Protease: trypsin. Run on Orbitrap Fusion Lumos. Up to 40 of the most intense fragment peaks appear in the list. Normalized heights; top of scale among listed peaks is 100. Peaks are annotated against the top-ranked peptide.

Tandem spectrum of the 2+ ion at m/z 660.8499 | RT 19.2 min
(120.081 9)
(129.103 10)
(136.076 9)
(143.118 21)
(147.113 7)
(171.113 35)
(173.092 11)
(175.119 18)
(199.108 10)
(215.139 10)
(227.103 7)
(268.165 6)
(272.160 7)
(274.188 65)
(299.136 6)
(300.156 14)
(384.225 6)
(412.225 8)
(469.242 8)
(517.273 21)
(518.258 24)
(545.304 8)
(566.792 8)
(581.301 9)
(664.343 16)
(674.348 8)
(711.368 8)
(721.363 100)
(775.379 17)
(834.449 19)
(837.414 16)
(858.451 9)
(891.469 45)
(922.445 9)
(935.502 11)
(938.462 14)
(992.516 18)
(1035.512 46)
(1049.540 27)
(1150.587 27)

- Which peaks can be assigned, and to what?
  175.119 y1; 274.188 y2; 517.273 y5; 664.343 y6; 721.363 y7; 834.449 y8; 891.469 y9; 992.516 y10; 1049.540 y11; 1150.587 y12; 171.113 b2; 272.160 b3; 566.792 y12-H2O²⁺; 469.242 b6-H2O; 143.118 a2; 173.092 int. AT; 120.081 Imm-F

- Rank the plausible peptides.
  VATGTGIGFGADVR
Reliability: 99%
Next best: none close

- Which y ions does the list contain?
  y1, y2, y5, y6, y7, y8, y9, y10, y11 and y12.